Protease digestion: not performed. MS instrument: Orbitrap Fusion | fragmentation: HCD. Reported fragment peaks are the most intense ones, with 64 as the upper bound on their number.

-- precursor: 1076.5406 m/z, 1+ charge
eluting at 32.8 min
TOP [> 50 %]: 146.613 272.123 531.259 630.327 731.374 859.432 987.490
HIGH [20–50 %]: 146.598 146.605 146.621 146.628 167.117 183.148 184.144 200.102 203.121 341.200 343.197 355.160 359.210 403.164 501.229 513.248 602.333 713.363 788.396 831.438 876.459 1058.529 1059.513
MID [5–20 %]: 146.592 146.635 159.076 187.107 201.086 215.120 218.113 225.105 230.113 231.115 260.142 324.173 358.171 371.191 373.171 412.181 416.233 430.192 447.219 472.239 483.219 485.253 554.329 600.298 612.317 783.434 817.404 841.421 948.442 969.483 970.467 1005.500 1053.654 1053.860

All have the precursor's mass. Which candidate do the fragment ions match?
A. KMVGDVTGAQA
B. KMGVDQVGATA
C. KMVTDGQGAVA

Which one? A, KMVGDVTGAQA. Matches among the b and y ions: 13 for A, 6 for B and 5 for C.

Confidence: almost certain, 99%
Matched peaks:
859.432 b9
630.327 b6
531.259 b5
987.490 b10
272.123 internal VGD
731.374 b7
602.333 a6
513.248 b5-H2O
788.396 b8
203.121 internal MV-CO
1058.529 parent-H2O
403.164 internal MVGD
200.102 y2-H2O
1059.513 parent-NH3
831.438 a9
359.210 b3
713.363 b7-H2O
373.171 internal GDVT
371.191 internal VGDV
231.115 internal MV
841.421 b9-H2O
358.171 internal TGAQ
447.219 y5
159.076 internal TG
230.113 internal TGA
612.317 b6-H2O
260.142 b2
969.483 b10-H2O
416.233 b4
218.113 y2
430.192 y5-NH3
970.467 b10-NH3
948.442 y10
817.404 y9